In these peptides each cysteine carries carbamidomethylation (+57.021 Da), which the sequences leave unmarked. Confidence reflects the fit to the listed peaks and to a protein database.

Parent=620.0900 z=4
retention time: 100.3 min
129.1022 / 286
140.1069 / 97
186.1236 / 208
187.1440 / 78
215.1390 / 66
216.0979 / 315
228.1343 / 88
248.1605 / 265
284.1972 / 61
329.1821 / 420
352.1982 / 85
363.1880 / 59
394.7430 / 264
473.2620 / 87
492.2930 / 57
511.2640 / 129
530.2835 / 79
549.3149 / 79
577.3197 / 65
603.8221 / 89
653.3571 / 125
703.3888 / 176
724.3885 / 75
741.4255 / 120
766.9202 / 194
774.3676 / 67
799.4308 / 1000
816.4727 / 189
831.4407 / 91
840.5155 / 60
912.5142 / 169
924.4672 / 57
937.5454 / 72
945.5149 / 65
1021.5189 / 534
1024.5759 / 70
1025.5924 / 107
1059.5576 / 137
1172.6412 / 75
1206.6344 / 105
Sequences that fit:
#1 VK[Propionyl]AHGPGLEGGLVGKPAEFTIDTK: very likely
Modified residues: propionylation on K2; Molecular formula: C112H181N29O34; Calculated monoisotopic mass: 2476.3326 Da; Error: -0.7 ppm; Share of listed intensity explained: 57%; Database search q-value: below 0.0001; Source protein: Filamin-B (FLNB, O75369); Protein positions: 1043-1066; Taxon: Homo sapiens; Precursor neutral mass: 2476.331 Da; Order not fixed by the main ion series: V1-K2, A3-H4, P6-G7, G14-K15, A17-E18, T20-I21, T23-K24
Fragment matches:
- 248.1605: y2
- 363.1880: y3
- 577.3197: y5
- 724.3885: y6
- 924.4672: y8
- 1021.5189: y9
- 511.2640: y9++
- 1206.6344: y11
- 603.8221: y11++
- 653.3571: y12++
- 766.9202: y15++
- 831.4407: y16++
- 284.1972: b2
- 492.2930: b4
- 549.3149: b5
- 703.3888: b7
- 352.1982: b7++
- 816.4727: b8
- 945.5149: b9
- 473.2620: b9++
- 1059.5576: b11
- 530.2835: b11++
- 1172.6412: b12
- 129.1022: y1-H2O
- 186.1236: int GK
- 187.1440: int TI-CO
- 215.1390: int TI
- 228.1343: int GGL

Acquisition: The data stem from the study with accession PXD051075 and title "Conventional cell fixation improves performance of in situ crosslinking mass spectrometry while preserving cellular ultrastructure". Organisms in this study: Escherichia coli and Homo sapiens. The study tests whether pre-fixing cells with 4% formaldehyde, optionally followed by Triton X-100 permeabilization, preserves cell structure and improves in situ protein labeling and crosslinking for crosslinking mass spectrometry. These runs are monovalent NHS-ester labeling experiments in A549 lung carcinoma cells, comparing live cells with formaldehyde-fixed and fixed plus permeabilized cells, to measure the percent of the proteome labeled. Recorded for this sample: strain: A549; material: cells; treatment: 4% formaldehyde fixation; dose: 1 mM labeling reagent; time: 30 min labeling; medium: Ham's F-12K with 10% FBS. The enzyme used for digestion was trypsin. Instrument = Orbitrap Eclipse; fragmentation = HCD.